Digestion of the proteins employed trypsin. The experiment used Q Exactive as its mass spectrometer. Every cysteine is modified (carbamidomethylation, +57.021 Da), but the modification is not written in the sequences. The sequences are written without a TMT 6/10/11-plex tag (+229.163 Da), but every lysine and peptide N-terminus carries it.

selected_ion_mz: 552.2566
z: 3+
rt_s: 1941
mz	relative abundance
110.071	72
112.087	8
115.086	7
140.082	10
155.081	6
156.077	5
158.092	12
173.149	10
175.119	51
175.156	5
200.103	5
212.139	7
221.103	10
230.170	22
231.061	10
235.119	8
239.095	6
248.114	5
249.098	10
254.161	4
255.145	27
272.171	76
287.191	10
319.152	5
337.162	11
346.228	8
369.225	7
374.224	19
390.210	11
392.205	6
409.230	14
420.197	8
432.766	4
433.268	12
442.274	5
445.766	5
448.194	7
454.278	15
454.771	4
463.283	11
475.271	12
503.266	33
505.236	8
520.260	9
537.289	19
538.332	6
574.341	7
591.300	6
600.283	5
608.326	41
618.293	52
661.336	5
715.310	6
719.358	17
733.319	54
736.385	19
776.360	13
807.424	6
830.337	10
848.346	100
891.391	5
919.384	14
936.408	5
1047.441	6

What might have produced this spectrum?
GSEDDDAQAQHPR [high, 99%]

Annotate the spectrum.
- 175.12: y1
- 272.17: y2
- 409.23: y3
- 537.29: y4
- 608.33: y5
- 736.39: y6
- 807.42: y7
- 287.19: b1
- 374.22: b2
- 503.27: b3
- 618.29: b4
- 733.32: b5
- 848.35: b6
- 919.38: b7
- 1047.44: b8
- 158.09: y1-NH3
- 254.16: y2-H2O
- 255.15: y2-NH3
- 392.21: y3-NH3
- 520.26: y4-NH3
- 591.30: y5-NH3
- 719.36: y6-NH3
- 600.28: b4-H2O
- 715.31: b5-H2O
- 830.34: b6-H2O
- 346.23: a2
- 475.27: a3
- 891.39: a7
- 200.10: internal-AQ
- 231.06: internal-DD
- 235.12: internal-HP
- 337.16: internal-AQH
- 110.07: immonium H
- 112.09: immonium R-NH3
- 230.17: cleaved tag